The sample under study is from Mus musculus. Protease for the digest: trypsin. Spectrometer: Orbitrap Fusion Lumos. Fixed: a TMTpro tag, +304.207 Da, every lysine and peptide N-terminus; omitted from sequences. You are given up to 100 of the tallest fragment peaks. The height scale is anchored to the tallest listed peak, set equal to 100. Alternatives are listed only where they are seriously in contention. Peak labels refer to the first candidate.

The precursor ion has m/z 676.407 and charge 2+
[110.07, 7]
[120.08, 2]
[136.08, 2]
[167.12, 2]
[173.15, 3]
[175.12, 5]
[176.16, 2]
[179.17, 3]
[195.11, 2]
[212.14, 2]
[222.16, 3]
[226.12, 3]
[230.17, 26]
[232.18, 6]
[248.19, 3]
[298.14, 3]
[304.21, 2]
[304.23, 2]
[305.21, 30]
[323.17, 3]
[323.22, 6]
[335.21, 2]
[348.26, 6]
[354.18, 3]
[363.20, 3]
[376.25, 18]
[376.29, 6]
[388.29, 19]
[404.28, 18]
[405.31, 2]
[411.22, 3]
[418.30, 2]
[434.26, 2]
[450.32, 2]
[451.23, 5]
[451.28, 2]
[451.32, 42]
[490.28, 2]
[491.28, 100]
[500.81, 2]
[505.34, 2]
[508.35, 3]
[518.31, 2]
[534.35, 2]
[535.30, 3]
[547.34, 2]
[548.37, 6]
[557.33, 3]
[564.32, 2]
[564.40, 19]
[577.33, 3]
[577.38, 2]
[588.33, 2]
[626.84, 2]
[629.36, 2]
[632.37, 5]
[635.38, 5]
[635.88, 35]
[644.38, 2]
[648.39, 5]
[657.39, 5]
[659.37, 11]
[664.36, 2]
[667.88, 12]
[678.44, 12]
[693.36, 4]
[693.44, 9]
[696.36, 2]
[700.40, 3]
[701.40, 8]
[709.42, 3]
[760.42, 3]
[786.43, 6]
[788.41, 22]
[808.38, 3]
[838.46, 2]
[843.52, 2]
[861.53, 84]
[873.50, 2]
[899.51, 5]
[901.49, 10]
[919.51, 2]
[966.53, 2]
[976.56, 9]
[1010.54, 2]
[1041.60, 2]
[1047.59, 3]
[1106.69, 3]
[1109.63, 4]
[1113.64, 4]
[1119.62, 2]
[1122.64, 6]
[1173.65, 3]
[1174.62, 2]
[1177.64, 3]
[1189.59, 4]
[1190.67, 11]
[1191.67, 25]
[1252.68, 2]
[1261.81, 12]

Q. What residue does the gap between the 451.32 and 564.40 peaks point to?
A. The residue matching the gap of 113.08 is leucine or isoleucine (L/I), residue mass 113.08.

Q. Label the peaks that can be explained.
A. y1 +K = 451.32, y2 +L = 564.40, y3 +E = 693.44, y5 +PA = 861.53, y6 +D = 976.56, b1 +A = 376.25, b2 +D = 491.28, b3 +P = 588.33, b4 +A = 659.37, b5 +E = 788.41, b6 +L = 901.49, y5-H2O = 843.52, a1 = 348.26, a5 = 760.42, a6 = 873.50, PAE internal = 298.14, PAEL internal = 411.22, tag ion = 305.21

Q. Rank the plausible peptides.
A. ADPAELK
Estimated confidence: 0.99
Runners-up: none close

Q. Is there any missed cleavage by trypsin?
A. Missed cleavages: none.